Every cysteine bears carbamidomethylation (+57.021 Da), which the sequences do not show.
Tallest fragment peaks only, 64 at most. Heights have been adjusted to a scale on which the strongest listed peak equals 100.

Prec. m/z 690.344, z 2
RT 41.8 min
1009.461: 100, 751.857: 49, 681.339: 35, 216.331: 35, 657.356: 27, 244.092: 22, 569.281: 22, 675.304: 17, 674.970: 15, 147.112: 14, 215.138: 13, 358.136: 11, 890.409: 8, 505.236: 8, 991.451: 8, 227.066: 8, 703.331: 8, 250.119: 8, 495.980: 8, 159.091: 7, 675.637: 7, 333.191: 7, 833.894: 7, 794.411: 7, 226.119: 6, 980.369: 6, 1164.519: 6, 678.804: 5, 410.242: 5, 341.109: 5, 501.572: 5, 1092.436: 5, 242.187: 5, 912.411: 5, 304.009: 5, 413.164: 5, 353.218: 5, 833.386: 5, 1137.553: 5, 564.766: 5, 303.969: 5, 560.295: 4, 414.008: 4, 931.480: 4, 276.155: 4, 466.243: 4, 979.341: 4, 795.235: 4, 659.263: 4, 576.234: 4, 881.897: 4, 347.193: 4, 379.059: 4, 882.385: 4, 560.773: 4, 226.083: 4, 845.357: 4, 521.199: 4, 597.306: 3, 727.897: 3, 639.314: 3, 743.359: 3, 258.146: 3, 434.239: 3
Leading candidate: ELKPGEEYTWK
Confidence: 99%
Chemical formula: C64H94N14O20 | Bonds covered: 7 of 10 | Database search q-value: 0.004 | Species: Danio rerio | Measured neutral mass: 1378.673 Da | Order taken from the database: E1-L2, G5-E7
Fragment assignments: 147.112: y1 | 333.191: y2 | 434.239: y3 | 597.306: y4 | 912.411: y7 | 1009.461: y8 | 505.236: y8^2 | 1137.553: y9 | 569.281: y9^2 | 991.451: y8-18 | 560.773: y9-17^2 | 353.218: b3-18 | 215.138: a2 | 681.339: prec-18^2 | 413.164: int. PGEE | 159.091: Imm-W

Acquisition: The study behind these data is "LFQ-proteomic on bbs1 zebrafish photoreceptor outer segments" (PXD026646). Sample organism: Danio rerio. Sample details: material: photoreceptor outer segments (retina); genotype: wild type sibling; time: adult, 5 months; extract: sucrose gradient enriched outer segments. Digestion was done with trypsin. Acquisition details: instrument Q Exactive HF, fragmentation HCD.